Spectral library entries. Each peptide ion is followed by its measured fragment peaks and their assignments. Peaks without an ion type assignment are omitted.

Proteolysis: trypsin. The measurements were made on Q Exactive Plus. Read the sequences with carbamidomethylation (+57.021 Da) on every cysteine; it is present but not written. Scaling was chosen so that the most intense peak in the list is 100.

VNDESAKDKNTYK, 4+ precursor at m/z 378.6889
129.103 100 y1-H2O+
130.087 47 y1-NH3+
136.076 31 immonium Y
147.113 48 y1+
199.072 10 ES-H2O internal
202.082 8 ND-CO internal
217.082 31 ES internal
230.077 21 ND internal
245.078 13 DE internal
310.176 32 y2+
384.697 9 y6++
411.225 23 y3+
448.744 11 y7++
525.270 25 y4+
527.780 45 y9++
583.292 9 y10-H2O++
592.308 8 y10++
653.361 29 y5+
750.383 10 y6-H2O+
768.395 41 y6+
Conf.: firm

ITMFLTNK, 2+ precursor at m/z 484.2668
74.061 5 immonium T
84.081 7 immonium K-NH3
86.097 100 immonium L/I
87.056 2 immonium N
104.053 6 immonium M
120.081 11 immonium F
129.102 10 y1-H2O+
130.086 2 y1-NH3+
147.113 5 y1+
187.144 13 a2+
197.128 6 b2-H2O+
215.139 7 b2+
233.094 2 TM internal
244.129 2 y2-NH3+
251.121 2 MF-CO internal
261.157 4 y2+
279.116 2 MF internal
362.202 12 y3+
380.166 2 TMF internal
475.286 6 y4+
622.359 9 y5+
753.394 9 y6+
854.440 7 y7+
Conf.: firm

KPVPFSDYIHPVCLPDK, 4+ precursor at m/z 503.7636
147.112 26 y1+
169.133 10 PV-CO internal
197.129 10 PV internal
213.087 10 PD internal
226.154 9 b2+
251.149 9 IH internal
307.213 54 b3-H2O+
308.195 6 b3-NH3+
325.223 62 b3+
357.159 20 PVC internal
359.192 52 y3+
366.130 7 SDY internal
404.265 29 b4-H2O+
414.215 7 YIH internal
422.276 71 b4+
470.242 9 PVCL internal
483.247 9 y8++
569.345 25 b5+
632.305 9 y5+
828.427 100 y7+
965.488 20 y8+
Conf.: firm

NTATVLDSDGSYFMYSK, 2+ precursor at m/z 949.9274
136.076 3 immonium Y
147.113 8 y1+
173.092 9 TA internal
173.128 8 TV-CO internal
188.103 18 a2+
198.086 18 b2-H2O+
199.071 12 b2-NH3+
201.124 8 TV internal
216.098 89 b2+
216.132 3 y2-H2O+
234.144 24 y2+
256.129 12 TAT-H2O internal
259.139 8 a3+
269.124 14 b3-H2O+
274.138 4 TAT internal
287.135 31 b3+
370.172 75 b4-H2O+
371.156 4 b4-NH3+
388.182 30 b4+
397.208 38 y3+
469.240 45 b5-H2O+
470.227 3 b5-NH3+
487.250 3 b5+
528.248 37 y4+
582.325 3 b6-H2O+
600.335 3 b6+
675.319 37 y5+
838.384 14 y6+
925.412 4 y7+
982.433 43 y8+
1097.460 18 y9+
1184.493 47 y10+
1281.513 4 y11-H2O+
1299.516 71 y11+
1394.595 13 y12-H2O+
1412.601 100 y12+
1493.670 4 y13-H2O+
1511.674 28 y13+
1612.714 23 y14+
1683.762 12 y15+
Conf.: firm

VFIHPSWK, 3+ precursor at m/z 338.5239
72.081 100 immonium V
84.081 14 immonium K-NH3
86.097 30 immonium L/I
110.071 42 immonium H
120.081 49 immonium F
129.103 17 y1-H2O+
130.085 6 y1-NH3+
147.113 9 y1+
159.091 11 immonium W
219.148 10 a2+
223.154 3 IH-CO internal
235.118 12 HP internal
251.149 12 IH internal
327.672 3 y5++
333.192 11 y2+
398.219 17 FIH internal
420.224 12 y3+
508.227 2 HPSW internal
517.276 47 y4+
636.321 8 y5-H2O+
Conf.: firm